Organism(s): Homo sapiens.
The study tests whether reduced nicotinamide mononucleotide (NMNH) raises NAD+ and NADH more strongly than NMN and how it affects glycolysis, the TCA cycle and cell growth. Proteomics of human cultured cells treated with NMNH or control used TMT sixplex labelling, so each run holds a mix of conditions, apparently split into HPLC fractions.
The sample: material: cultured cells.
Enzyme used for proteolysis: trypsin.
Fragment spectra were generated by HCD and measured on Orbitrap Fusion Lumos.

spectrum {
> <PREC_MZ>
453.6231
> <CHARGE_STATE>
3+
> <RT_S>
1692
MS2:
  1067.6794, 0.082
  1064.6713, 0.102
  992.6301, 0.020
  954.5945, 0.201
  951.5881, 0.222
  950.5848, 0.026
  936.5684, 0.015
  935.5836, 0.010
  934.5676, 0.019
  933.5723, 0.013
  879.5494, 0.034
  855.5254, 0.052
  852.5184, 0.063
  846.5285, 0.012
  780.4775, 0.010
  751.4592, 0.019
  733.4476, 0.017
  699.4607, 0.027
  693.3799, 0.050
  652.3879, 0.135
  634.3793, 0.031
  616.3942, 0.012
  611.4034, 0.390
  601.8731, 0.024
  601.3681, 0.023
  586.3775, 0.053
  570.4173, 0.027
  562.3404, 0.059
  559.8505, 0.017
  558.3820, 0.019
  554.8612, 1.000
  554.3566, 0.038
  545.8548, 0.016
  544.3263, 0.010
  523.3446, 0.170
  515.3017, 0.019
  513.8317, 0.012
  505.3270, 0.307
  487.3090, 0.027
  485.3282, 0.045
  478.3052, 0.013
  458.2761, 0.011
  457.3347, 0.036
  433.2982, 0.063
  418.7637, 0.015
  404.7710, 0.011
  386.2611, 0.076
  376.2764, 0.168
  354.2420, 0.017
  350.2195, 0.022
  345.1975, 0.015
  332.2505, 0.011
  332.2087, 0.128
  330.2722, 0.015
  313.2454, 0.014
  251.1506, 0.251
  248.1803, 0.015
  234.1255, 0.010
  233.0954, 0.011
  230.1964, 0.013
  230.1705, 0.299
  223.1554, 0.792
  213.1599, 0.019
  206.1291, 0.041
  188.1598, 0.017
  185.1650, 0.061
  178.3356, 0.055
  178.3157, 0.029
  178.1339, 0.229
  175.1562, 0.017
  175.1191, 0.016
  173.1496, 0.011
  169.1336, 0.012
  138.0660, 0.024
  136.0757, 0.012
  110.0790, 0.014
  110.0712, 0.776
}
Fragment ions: 376.28 is y1 +K(+229.16); 523.34 is y2 +F; 652.39 is y3 +E; 505.33 is y4^2 +K(+229.16); 554.86 is y5^2 +V; 611.40 is y6^2 +I; 251.15 is b2 +HI; 350.22 is b3 +V; 354.24 is b4^2 +K(+229.16); 418.76 is b5^2 +E; 634.38 is y3-H2O; 545.85 is y5-H2O^2; 332.21 is b3-H2O; 223.16 is a2; 185.17 is int(IV-CO); 213.16 is int(IV); 457.33 is int(VK(+229.16)); 487.31 is int(K(+229.16)E); 570.42 is int(IVK(+229.16)); 586.38 is int(VK(+229.16)E); 699.46 is int(IVK(+229.16)E); 733.45 is int(VK(+229.16)EF); 110.07 is immonium H; 230.17 is tag ion
Peptide call: HIVK(+229.16)EFK(+229.16)
Certainty: 0.99
Error: -0.9 ppm
Bonds covered: 6 of 6
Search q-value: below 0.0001
From protein: Stress-70 protein, mitochondrial (HSPA9, P38646)
Protein's organism: Homo sapiens
Measured neutral mass: 1357.847 Da
Residues whose order the peaks leave open: none